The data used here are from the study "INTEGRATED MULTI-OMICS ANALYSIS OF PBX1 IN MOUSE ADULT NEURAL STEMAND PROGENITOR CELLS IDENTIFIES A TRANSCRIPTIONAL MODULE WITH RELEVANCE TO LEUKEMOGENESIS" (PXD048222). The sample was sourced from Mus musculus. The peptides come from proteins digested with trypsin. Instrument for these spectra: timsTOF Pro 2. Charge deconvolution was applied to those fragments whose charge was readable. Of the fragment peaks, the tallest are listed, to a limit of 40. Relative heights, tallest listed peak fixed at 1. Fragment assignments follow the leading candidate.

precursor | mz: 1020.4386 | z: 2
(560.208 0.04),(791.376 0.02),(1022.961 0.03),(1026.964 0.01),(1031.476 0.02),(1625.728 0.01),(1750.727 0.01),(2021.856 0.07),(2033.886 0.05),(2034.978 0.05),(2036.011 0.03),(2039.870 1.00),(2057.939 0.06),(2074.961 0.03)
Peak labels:
precursor: 2039.870
b5: 560.208
y7: 791.376
Match: DSGNWDTSGSELSEGELEK [60%]
Neutral mass: 2038.863 Da